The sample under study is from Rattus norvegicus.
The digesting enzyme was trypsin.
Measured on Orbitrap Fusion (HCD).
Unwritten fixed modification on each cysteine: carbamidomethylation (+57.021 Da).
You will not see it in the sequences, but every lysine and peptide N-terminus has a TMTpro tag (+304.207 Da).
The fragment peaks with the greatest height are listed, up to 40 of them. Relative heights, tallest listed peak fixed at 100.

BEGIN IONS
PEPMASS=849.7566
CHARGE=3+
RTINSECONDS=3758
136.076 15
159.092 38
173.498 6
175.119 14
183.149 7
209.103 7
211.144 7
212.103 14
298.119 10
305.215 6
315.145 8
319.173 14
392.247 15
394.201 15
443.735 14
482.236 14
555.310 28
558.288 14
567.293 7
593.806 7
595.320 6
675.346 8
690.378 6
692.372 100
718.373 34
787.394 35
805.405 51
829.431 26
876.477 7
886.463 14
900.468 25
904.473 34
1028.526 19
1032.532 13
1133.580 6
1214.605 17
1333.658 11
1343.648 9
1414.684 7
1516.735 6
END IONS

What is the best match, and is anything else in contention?
1) SYYSVQTAEWQAHPLYGSR [very strong, 99%]

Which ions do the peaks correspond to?
immonium Y 136.08, immonium W 159.09, y1 175.12, PL-CO internal 183.15, AH internal 209.10, PL internal 211.14, whole tag 305.22, WQ internal 315.15, y3 319.17, b1 392.25, y4 482.24, b2 555.31, y5 595.32, y6-NH3 675.35, a3 690.38, y6 692.37, b3 718.37, b4-H2O 787.39, b4 805.41, y7 829.43, a5 876.48, b5-H2O 886.46, y8 900.47, b5 904.47, y9 1028.53, b6 1032.53, b7 1133.58, y10 1214.61, b9 1333.66, y11 1343.65, y12 1414.68

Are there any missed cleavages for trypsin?
None.

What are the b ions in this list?
b1, b2, b3, b4, b5, b6, b7 and b9.

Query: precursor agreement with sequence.
With a calculated m/z of 849.7578, the error comes to -1.4 ppm.

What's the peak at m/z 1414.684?
m/z: 1414.684 | Ion: y12 | Description: the last 12 residues (AEWQAHPLYGSR), charge 1+